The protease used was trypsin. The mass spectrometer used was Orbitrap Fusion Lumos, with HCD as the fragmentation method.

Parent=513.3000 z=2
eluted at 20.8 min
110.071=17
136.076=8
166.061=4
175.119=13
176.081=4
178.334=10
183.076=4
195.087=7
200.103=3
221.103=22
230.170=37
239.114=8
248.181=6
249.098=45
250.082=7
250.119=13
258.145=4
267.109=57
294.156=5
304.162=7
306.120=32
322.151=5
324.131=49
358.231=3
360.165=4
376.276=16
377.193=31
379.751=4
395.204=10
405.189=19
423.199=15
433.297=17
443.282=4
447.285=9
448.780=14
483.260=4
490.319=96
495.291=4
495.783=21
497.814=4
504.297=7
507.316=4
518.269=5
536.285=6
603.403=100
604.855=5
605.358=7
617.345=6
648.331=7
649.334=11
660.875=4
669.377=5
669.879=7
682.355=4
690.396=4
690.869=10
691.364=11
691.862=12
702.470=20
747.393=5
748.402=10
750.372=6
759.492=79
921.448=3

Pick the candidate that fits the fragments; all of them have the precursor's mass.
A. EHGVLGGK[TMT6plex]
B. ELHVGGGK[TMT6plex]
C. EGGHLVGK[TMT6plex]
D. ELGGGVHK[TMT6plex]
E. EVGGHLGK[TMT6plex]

EHGVLGGK[TMT6plex], labeled A.

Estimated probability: 0.99
Fragment annotation:
| m/z | ion |
|---|---|
| 603.403 | y4 |
| 490.319 | y3 |
| 759.492 | y6 |
| 267.109 | b2 |
| 324.131 | b3 |
| 249.098 | b2-H2O |
| 230.170 | tag ion |
| 306.120 | b3-H2O |
| 702.470 | y5 |
| 405.189 | b4-H2O |
| 110.071 | imm(H) |
| 433.297 | y2 |
| 376.276 | y1 |
| 423.199 | b4 |
| 448.780 | y7++ |
| 395.204 | a4 |
| 239.114 | a2 |
| 195.087 | internal HG |
| 504.297 | prec-H2O++ |
| 536.285 | b5 |
| 518.269 | b5-H2O |
| 294.156 | internal HGV |